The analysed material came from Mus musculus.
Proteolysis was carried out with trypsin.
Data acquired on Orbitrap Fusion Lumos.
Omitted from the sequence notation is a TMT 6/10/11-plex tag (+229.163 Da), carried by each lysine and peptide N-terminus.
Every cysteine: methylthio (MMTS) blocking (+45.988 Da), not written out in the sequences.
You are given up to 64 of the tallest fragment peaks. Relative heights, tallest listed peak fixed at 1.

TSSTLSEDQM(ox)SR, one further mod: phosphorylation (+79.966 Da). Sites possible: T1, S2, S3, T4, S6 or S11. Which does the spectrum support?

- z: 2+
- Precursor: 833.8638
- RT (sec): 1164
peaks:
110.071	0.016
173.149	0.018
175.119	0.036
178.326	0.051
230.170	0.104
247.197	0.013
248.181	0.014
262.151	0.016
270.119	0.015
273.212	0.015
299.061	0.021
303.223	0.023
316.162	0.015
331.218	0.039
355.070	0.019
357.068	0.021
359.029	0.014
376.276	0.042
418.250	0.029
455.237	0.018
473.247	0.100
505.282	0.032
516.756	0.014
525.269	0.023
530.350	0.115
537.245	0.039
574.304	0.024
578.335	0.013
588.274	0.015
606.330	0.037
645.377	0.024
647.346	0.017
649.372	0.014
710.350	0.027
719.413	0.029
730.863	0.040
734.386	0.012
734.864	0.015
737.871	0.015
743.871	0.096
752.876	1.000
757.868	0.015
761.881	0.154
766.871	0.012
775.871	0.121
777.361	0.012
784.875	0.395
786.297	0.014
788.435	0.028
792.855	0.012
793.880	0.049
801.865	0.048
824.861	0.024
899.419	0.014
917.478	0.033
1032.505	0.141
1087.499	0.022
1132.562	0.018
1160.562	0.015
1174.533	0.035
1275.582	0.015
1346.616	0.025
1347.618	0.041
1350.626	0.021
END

S6 carries the modification: TSSTLS(ph)EDQM(ox)SR. Ion(s) b4 at 606.330 and b5 at 719.413: match for S6, no match for T4. b3 at 505.282, b4 at 606.330 and b5 at 719.413: consistent with S6, not with S3. What is seen for b2 at 418.250, b3 at 505.282 and b4 at 606.330 fits S6 and does not fit S2.

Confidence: near certain, 99%
Annotated peaks: 175.119 -> y1 | 262.151 -> y2 | 537.245 -> y4 | 331.218 -> b1 | 418.250 -> b2 | 505.282 -> b3 | 606.330 -> b4 | 719.413 -> b5 | 473.247 -> y4-64 | 588.274 -> y5-64 | 788.435 -> b6-98 | 917.478 -> b7-98 | 1032.505 -> b8-98 | 1160.562 -> b9-98 | 303.223 -> a1 | 578.335 -> a4 | 784.875 -> parent-98^2+ | 801.865 -> parent-64^2+ | 824.861 -> parent-18^2+ | 230.170 -> intact tag